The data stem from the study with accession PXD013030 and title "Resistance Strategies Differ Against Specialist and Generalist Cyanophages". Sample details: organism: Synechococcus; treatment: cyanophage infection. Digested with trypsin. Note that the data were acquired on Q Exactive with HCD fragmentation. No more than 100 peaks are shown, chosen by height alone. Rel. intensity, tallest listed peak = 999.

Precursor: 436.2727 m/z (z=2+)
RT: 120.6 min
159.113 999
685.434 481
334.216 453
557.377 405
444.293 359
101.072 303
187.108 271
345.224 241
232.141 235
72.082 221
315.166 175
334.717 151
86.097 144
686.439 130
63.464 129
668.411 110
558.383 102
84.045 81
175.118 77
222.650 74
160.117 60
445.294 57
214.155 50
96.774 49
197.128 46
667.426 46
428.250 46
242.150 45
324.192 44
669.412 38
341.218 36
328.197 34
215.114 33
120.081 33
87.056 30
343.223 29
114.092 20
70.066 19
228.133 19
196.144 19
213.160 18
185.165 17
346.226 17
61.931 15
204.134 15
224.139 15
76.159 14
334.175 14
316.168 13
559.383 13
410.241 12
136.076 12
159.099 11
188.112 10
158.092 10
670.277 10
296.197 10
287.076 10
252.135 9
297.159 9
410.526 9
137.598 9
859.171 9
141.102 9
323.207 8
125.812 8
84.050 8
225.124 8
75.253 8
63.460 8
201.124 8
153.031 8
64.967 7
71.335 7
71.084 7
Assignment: SVQLVLGR
Est. probability: 0.99
Calculated monoisotopic mass: 870.5287 Da; Bonds covered: 6 of 7; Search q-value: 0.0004; Precursor neutral mass: 870.531 Da; Residues the ladder does not order: S1-V2
Fragment matches: 72.082 immonium V | 84.045 immonium Q-NH3 | 86.097 immonium L/I | 101.072 immonium Q | 158.092 y1-NH3 | 159.113 a2 | 160.117 a2 M+1 | 175.118 y1 | 185.165 internal-LV-CO | 187.108 b2 | 188.112 b2 M+1 | 213.160 internal-LV | 214.155 internal-QL-CO | 215.114 y2-NH3 | 222.650 y4 2+ | 228.133 internal-VQ | 232.141 y2 | 242.150 internal-QL | 297.159 b3-H2O | 315.166 b3 | 316.168 b3 M+1 | 328.197 y3-NH3 | 341.218 internal-VQL | 343.223 y6 2+ | 345.224 y3 | 346.226 y3 M+1 | 410.241 b4-H2O | 428.250 b4 | 444.293 y4 | 445.294 y4 M+1 | 557.377 y5 | 558.383 y5 M+1 | 559.383 y5 M+2 | 668.411 y6-NH3 | 669.412 y6-NH3 M+1 | 685.434 y6 | 686.439 y6 M+1